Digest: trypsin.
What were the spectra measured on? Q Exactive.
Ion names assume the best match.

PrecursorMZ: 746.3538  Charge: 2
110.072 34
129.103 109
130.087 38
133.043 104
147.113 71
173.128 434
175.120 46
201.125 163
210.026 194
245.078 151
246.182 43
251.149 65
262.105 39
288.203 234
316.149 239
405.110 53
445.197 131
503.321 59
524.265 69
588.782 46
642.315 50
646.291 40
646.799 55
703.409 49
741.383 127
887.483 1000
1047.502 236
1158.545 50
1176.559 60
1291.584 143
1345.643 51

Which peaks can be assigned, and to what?
y1-H2O 129.103 | y1-NH3 130.087 | C(cam) immonium 133.043 | y1 147.113 | a2 173.128 | b2 201.125 | internal DE 245.078 | y2 246.182 | b3 316.149 | internal DEC(cam) 405.110 | b4 445.197 | y4 503.321 | y9²⁺ 524.265 | y10²⁺ 588.782 | y11²⁺ 646.291 | y11²⁺ 13C 646.799 | y6 703.409 | y8 887.483 | y9 1047.502 | y10-H2O 1158.545 | y10 1176.559 | y11 1291.584

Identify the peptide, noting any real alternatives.
SLDEC(cam)PSAEEKVK (confident, 99%)